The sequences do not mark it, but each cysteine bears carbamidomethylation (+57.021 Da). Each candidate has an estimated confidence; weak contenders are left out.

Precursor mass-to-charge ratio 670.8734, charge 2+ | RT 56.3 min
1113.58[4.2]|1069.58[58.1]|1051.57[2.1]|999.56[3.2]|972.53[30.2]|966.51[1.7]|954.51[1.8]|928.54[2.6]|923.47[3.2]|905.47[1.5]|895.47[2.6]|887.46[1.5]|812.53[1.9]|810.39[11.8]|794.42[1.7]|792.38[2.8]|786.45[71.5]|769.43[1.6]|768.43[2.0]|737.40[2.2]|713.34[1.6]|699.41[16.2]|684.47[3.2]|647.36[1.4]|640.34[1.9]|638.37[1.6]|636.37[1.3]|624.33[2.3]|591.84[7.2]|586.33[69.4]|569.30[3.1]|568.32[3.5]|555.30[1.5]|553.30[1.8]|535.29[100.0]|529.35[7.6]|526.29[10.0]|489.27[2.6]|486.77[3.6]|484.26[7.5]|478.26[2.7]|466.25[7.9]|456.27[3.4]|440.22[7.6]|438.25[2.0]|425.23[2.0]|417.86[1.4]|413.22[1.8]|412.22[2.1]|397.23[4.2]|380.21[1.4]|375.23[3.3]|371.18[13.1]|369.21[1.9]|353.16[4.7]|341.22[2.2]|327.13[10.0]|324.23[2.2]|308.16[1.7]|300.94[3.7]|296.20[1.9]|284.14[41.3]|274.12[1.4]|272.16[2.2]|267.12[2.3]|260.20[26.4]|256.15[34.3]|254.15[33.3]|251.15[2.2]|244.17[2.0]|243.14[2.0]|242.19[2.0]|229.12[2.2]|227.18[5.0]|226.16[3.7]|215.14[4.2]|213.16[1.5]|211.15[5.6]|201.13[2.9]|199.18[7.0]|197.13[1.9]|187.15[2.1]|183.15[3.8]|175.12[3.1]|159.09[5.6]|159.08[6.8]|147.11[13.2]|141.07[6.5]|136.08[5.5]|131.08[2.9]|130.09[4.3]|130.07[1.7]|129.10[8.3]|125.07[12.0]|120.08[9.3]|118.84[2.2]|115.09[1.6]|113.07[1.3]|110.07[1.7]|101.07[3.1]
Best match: GTLPWSLPNDLK (prob. 99%)
Mods: none | Molecular formula: C62H97N15O18 | Precursor error: +13.9 ppm | Explained intensity: 80% | Cleavages seen: 10 of 11 | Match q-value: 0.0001 | Protein match: Dihydrofolate reductase (RAK27_17775, A0AAW9JY69) | Taxon: Carnobacterium maltaromaticum | Precursor neutral mass: 1339.732 Da | Stretches of unproven order: G1-T2
Ion assignments: 147.11 = y1 | 260.20 = y2 | 375.23 = y3 | 489.27 = y4 | 586.33 = y5 | 699.41 = y6 | 786.45 = y7 | 972.53 = y8 | 486.77 = y8(2+) | 1069.58 = y9 | 535.29 = y9(2+) | 591.84 = y10(2+) | 159.08 = b2 | 272.16 = b3 | 555.30 = b5 | 129.10 = y1-H2O | 130.09 = y1-NH3 | 242.19 = y2-H2O | 568.32 = y5-H2O | 569.30 = y5-NH3 | 768.43 = y7-H2O | 769.43 = y7-NH3 | 954.51 = y8-H2O | 478.26 = y8-NH3(2+) | 1051.57 = y9-H2O | 526.29 = y9-H2O(2+) | 141.07 = b2-H2O | 254.15 = b3-H2O | 624.33 = b6-H2O | 737.40 = b7-H2O | 131.08 = a2 | 244.17 = a3 | 183.15 = int LP-CO | 187.15 = int TL-CO | 197.13 = int TL-H2O | 201.13 = int SL | 211.15 = int LP | 215.14 = int TL | 229.12 = int DL | 256.15 = int PW-CO | 274.12 = int WS | 284.14 = int PW | 327.13 = int PND | 353.16 = int PWS-H2O | 371.18 = int PWS | 412.22 = int SLPN | 440.22 = int LPND | 484.26 = int LPWS | 159.09 = immonium W

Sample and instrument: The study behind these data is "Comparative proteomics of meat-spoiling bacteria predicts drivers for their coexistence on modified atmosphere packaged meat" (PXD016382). Experimental condition: material: bacterial cells; medium: meat simulation medium; time: exponential growth phase. The protein sample was treated with trypsin for digestion. Measured on Q Exactive HF-X (HCD).